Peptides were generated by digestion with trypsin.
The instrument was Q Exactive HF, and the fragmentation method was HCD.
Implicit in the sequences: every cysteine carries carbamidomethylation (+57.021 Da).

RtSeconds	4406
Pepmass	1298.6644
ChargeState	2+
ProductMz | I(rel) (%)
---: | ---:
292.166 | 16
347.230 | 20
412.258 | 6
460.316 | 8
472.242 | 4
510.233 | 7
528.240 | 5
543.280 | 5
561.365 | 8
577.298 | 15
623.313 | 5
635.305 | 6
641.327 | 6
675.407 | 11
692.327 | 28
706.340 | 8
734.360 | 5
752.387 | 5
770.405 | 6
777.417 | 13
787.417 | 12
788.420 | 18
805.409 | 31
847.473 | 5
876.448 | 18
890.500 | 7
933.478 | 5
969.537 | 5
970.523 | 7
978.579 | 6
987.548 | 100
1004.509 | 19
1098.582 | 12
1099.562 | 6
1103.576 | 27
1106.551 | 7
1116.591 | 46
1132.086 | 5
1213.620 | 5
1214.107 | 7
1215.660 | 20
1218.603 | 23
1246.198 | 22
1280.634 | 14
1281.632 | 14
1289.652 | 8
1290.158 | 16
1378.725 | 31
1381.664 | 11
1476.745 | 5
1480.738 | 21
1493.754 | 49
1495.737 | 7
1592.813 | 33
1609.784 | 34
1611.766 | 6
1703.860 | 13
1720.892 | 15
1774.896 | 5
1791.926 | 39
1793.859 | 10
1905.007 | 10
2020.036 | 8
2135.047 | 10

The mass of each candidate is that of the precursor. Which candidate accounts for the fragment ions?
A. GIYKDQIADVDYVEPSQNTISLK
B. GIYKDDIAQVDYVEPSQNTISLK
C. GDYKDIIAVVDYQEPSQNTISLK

It's B: GIYKDDIAQVDYVEPSQNTISLK. Matching the b and y ions to the spectrum gives 23 for A, 29 for B and 16 for C.

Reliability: near certain, 99%
Explained peaks:
292.166: internal-YK
347.230: y3
412.258: internal-IAQV
460.316: y4
472.242: internal-KDDI
528.240: internal-PSQNT
561.365: y5
577.298: b5
641.327: internal-PSQNTI
675.407: y6
692.327: b6
777.417: a7
805.409: b7
876.448: b8
890.500: y8
969.537: y9-18
970.523: y9-17
987.548: y9
1004.509: b9
1098.582: y10-18
1099.562: y10-17
1103.576: b10
1116.591: y10
1132.086: y20^2
1213.620: y21^2
1215.660: y11
1218.603: b11
1289.652: prec-18^2
1290.158: prec-17^2
1378.725: y12
1381.664: b12
1476.745: y13-17
1480.738: b13
1493.754: y13
1592.813: y14
1609.784: b14
1703.860: y15-17
1720.892: y15
1774.896: y16-17
1791.926: y16
1793.859: b16
1905.007: y17
2020.036: y18
2135.047: y19